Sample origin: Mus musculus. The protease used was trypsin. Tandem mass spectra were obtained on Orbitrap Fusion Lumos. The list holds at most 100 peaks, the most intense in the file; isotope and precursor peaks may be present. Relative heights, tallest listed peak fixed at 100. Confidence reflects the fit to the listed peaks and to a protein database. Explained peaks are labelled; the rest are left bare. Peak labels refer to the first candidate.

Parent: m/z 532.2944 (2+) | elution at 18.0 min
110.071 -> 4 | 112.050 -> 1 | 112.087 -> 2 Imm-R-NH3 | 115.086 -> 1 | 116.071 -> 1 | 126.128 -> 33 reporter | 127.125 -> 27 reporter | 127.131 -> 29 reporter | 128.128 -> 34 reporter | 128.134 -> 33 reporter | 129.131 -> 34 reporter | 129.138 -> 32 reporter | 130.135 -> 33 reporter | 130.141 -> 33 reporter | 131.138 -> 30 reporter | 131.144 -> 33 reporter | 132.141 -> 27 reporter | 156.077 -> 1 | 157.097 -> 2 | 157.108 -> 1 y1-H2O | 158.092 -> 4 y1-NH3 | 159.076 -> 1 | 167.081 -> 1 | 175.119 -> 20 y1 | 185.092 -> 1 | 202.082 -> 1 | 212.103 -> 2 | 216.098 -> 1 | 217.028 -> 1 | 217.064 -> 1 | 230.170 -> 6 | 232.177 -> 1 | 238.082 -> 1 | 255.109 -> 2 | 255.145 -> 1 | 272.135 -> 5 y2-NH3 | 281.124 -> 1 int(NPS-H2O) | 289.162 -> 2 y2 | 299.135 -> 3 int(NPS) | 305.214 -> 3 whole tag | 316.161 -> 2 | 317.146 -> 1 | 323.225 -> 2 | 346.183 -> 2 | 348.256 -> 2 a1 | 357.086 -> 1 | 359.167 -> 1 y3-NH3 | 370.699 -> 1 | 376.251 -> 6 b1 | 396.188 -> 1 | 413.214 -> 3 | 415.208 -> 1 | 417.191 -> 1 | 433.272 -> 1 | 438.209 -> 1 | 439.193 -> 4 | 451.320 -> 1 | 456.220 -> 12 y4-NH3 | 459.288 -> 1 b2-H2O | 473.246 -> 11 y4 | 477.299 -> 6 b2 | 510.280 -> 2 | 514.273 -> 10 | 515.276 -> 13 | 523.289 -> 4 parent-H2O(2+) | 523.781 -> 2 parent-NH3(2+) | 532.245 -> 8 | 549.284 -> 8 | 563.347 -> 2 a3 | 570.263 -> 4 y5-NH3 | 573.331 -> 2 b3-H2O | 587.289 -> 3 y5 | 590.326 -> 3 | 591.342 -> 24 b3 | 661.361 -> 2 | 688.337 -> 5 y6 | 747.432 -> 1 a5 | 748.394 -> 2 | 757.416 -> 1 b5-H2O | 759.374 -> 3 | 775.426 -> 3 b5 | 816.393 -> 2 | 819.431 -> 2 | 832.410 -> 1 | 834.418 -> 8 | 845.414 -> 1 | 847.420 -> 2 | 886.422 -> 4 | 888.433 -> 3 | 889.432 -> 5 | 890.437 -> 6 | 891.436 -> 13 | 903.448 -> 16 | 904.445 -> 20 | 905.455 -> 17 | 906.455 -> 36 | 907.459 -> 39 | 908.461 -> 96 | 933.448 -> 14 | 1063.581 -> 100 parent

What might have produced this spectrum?
[TMTpro]-ATNPSNR
Estimated probability: 0.99

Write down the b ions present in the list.
b1, b2, b3 and b5.

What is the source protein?
ADP-ribosylation factor-binding protein GGA3 (Gga3, Q8BMI3), residues 16 to 22.

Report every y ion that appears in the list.
y1, y2, y4, y5 and y6.

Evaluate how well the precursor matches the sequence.
The theoretical m/z is 532.2944, which gives an error of 0.0 ppm.